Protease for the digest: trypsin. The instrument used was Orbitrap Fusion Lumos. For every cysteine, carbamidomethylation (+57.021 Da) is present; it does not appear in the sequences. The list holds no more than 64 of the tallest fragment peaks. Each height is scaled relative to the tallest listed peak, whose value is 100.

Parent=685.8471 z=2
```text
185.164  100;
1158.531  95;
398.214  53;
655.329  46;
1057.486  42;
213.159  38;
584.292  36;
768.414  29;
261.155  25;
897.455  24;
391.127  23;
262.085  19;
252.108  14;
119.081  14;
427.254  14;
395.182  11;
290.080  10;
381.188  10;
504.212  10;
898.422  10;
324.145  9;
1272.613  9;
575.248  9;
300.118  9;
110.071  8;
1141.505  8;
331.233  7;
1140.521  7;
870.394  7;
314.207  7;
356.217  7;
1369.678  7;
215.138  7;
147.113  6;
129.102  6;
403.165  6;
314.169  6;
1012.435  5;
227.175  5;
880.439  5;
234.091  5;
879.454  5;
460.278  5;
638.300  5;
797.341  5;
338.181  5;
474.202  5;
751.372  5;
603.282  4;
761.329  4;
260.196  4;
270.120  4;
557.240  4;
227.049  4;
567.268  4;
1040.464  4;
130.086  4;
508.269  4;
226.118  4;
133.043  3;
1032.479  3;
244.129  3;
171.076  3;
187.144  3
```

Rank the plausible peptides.
VITCEIAWHNK - 99%

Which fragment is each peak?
{"185.164": "a2", "1158.531": "y9", "398.214": "y3", "655.329": "y5", "1057.486": "y8", "213.159": "b2", "584.292": "y4", "768.414": "y6", "261.155": "y2", "897.455": "y7", "391.127": "internal-TCE", "262.085": "internal-TC", "252.108": "internal-HN", "395.182": "internal-AWH", "290.080": "internal-CE", "381.188": "y3-NH3", "504.212": "internal-ITCE", "324.145": "internal-WH", "110.071": "imm(H)", "1141.505": "y9-NH3", "1140.521": "y9-H2O", "314.207": "b3", "215.138": "internal-IT", "147.113": "y1", "129.102": "y1-H2O", "403.165": "internal-CEI", "314.169": "internal-EIA", "234.091": "internal-TC-CO", "638.300": "y5-NH3", "474.202": "internal-CEIA", "603.282": "b5", "567.268": "y4-NH3", "1040.464": "y8-NH3", "130.086": "y1-NH3", "508.269": "internal-IAWH", "133.043": "imm(C(cam))", "244.129": "y2-NH3", "187.144": "internal-IT-CO"}

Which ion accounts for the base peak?
The annotation at m/z 185.164 is a2, which stands for the first 2 residues (VI), charge 1+, minus CO.

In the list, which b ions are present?
b2, b3 and b5.